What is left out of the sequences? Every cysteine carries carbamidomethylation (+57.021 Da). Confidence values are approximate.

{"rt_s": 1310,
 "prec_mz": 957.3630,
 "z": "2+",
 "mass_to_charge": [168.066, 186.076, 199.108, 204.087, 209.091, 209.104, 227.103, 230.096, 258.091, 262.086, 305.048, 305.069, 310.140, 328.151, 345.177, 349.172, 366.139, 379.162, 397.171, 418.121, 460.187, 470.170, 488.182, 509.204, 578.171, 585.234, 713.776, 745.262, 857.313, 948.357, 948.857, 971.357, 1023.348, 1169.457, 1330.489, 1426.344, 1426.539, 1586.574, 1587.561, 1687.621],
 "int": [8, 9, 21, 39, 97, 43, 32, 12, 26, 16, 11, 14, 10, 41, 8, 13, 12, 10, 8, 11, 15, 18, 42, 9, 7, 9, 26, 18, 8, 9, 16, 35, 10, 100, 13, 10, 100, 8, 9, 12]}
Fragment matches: y3 +SDK at 349.17 | y4 +C at 509.20 | y7 +SCT at 857.31 | y9 +GG at 971.36 | y11 +PT at 1169.46 | y13 +PC at 1426.54 | y13²⁺ at 713.78 | y14 +C at 1586.57 | y15 +T at 1687.62 | b2 +PE at 227.10 | b3 +T at 328.15 | b4 +C at 488.18 | b5 +P at 585.23 | b6 +C at 745.26 | b2-H2O at 209.09 | b3-H2O at 310.14 | b4-H2O at 470.17 | a2 at 199.11 | a4 at 460.19 | prec-H2O²⁺ at 948.36 | CP-CO internal at 230.10 | CP internal at 258.09 | TC internal at 262.09 | CPC internal at 418.12 | prec-H2O²⁺+i at 948.86
Proposed sequence: PETCPCPTGGSCTCSDK (prob. 0.99)
Elemental formula: C72H116N22O31S4 | Calculated mass: 1912.7060 Da | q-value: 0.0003 | Protein: Metallothionein-3 (Mt3, P28184) | Position in protein: 3-19 | Organism: Mus musculus | Precursor neutral mass: 1912.711 Da | Specificity: one end was not made by the enzyme

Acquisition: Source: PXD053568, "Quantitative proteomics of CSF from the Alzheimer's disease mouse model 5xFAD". Taxonomy: Mus musculus. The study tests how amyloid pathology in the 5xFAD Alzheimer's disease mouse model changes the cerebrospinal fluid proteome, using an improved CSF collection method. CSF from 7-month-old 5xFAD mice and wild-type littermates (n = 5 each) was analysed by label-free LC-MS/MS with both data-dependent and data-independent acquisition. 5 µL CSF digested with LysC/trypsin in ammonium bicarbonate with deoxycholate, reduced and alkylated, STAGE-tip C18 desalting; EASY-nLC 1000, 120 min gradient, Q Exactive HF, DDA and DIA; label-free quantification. Sample details: material: cerebrospinal fluid. Digestion: trypsin. Peptides were fragmented with HCD and the spectra were recorded on Q Exactive HF.